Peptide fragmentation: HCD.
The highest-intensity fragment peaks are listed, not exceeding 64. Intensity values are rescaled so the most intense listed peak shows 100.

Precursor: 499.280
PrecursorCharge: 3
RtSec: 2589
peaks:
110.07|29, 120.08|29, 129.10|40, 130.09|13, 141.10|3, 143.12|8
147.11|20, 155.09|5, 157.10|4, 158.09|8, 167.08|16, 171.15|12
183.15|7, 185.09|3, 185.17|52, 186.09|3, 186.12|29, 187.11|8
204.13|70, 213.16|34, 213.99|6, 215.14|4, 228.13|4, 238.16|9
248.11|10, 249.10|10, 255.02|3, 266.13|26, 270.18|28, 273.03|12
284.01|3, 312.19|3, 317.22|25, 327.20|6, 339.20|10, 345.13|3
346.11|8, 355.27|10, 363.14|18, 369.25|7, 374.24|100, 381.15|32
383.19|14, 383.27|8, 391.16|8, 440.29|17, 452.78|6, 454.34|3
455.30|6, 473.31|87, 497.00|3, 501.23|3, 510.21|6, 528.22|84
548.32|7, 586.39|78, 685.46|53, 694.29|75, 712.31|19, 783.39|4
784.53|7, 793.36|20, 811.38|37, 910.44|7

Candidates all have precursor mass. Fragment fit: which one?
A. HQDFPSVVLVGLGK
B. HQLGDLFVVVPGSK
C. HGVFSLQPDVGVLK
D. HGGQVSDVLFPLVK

Candidate A: HQDFPSVVLVGLGK. Matching b and y ions: 14 for A, 2 for B, 1 for C and 1 for D.

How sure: 99%
Fragment assignments:
mz,ion
110.07,immonium H
120.08,immonium F
129.10,y1-H2O
130.09,y1-NH3
147.11,y1
157.10,int. VG
167.08,int. PS-H2O
185.09,int. PS
185.17,int. VL-CO
186.12,y2-H2O
187.11,y2-NH3
204.13,y2
213.16,int. VL
228.13,int. GLG
248.11,b2-H2O
249.10,b2-NH3
266.13,b2
270.18,int. LVG
317.22,y3
327.20,int. VGLG
363.14,b3-H2O
369.25,int. VLVG
374.24,y4
381.15,b3
383.27,int. LVGL
391.16,int. QDF
473.31,y5
510.21,b4-H2O
528.22,b4
586.39,y6
685.46,y7
694.29,b6-H2O
712.31,b6
784.53,y8
793.36,b7-H2O
811.38,b7
910.44,b8